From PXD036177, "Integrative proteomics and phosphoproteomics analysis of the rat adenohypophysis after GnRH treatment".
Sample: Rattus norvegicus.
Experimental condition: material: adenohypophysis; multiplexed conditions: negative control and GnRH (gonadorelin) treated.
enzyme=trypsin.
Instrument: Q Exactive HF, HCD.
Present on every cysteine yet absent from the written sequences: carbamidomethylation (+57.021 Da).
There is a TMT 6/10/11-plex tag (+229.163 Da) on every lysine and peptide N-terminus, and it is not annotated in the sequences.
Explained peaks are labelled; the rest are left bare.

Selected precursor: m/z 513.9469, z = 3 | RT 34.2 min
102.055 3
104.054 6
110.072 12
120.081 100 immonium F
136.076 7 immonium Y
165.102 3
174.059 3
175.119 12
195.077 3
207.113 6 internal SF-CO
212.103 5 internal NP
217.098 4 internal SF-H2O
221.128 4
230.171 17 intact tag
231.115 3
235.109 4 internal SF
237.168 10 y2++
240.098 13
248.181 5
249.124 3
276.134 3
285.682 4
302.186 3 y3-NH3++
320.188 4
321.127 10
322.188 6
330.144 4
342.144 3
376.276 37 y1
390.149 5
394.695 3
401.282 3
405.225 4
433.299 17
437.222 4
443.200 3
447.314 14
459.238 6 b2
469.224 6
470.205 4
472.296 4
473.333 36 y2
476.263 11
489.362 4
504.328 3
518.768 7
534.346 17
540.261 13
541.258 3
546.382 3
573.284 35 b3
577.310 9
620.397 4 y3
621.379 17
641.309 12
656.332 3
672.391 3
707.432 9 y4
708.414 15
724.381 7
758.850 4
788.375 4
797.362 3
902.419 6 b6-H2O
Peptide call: NDNPYSFPK
Reliability: 0.99
Mods: only the fixed ones | Molecular formula: C65[13C]8H108N14[15N]2O20 | Precursor error: +3.5 ppm | Matched intensity: 49% | Cleavages seen: 6 of 8 | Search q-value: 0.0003 | From protein: Polypeptide N-acetylgalactosaminyltransferase 5 (Galnt5, O88422) | Protein's organism: Rattus norvegicus | Order not fixed by the main ion series: N1-D2, P4-Y5